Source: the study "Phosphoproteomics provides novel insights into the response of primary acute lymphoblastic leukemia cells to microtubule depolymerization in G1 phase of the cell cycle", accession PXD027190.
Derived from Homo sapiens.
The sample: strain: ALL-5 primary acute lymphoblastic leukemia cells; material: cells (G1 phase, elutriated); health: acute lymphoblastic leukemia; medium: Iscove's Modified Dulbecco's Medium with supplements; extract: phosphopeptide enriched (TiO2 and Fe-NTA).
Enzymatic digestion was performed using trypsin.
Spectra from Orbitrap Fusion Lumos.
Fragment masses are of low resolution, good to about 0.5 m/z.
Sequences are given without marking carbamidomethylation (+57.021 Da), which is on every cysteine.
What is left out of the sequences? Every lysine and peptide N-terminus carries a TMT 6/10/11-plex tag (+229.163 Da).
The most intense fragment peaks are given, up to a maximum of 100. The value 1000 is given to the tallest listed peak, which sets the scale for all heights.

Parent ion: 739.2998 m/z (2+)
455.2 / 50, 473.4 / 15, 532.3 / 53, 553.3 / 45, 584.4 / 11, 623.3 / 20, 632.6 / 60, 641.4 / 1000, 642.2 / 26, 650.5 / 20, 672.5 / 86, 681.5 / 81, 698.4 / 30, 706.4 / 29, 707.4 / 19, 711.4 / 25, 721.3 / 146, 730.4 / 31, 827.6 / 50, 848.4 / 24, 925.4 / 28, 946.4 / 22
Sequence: NSTPS(ph)EPGS(ph)GR, probability 90%
Modifications: phosphorylation on S5 and phosphorylation on S9
Elemental formula: C50[13C]4H91N16[15N]O27P2
Monoisotopic mass: 1476.5850 Da
Precursor mass error: +0.0 ppm
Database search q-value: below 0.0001
From protein: Hepatoma-derived growth factor (HDGF, P51858)
Protein positions: 198-208
Observed mass: 1476.585 Da
Residues the ladder does not order: N1-T3, P4-E6, P7-R11
Assigned peaks: b3 = 532.3 | y5-H3PO4 = 455.2 | b6-H3PO4 = 827.6 | y5 = 553.3 | parent-H2O^2 = 730.4 | b5-H3PO4 = 698.4 | b6 = 925.4 | y8-H3PO4 = 848.4 | y8 = 946.4 | y6-H3PO4 = 584.4